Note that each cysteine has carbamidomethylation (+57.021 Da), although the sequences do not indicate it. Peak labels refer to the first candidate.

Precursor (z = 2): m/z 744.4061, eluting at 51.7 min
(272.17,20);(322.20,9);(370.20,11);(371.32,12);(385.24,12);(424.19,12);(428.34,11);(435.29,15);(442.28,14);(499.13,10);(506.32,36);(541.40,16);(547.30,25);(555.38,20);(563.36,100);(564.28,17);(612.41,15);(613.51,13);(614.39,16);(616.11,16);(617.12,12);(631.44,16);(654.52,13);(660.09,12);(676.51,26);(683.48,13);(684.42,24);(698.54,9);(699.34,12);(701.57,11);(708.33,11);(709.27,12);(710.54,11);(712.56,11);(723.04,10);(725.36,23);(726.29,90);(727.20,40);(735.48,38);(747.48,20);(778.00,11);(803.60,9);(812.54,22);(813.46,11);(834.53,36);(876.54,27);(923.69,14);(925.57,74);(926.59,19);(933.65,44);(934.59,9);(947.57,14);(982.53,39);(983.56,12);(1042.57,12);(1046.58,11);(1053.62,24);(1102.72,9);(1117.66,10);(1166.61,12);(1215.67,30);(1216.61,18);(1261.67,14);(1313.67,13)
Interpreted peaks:
  322.20 y2
  435.29 y3
  506.32 y4
  563.36 y5
  676.51 y6
  747.48 y7
  876.54 y8
  947.57 y9
  1117.66 y11
  616.11 y12(2+)
  371.32 b3
  428.34 b4
  541.40 b5
  612.41 b6
  812.54 b8
  925.57 b9
  982.53 b10
  1053.62 b11
  1166.61 b12
  1313.67 b13
  735.48 parent-18(2+)
  564.28 y5 M+1
  813.46 b8 M+1
  926.59 b9 M+1
  983.56 b10 M+1
Candidate: AWIGLAEALGALM(ox)R (confidence 0.99)
Modifications: oxidation on M13
Chemical formula: C67H110N18O18S
Precursor mass error: +0.7 ppm
Share of listed intensity explained: 46%
Bond coverage: 12 of 13
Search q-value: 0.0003
Observed mass: 1486.798 Da
Stretches of unproven order: A1-W2

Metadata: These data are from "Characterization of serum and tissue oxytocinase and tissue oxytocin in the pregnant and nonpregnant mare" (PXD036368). The specimen is from Equus caballus. The protein sample was treated with trypsin for digestion. Analysis was carried out on Orbitrap Fusion. Fragment tolerance: 0.5 m/z.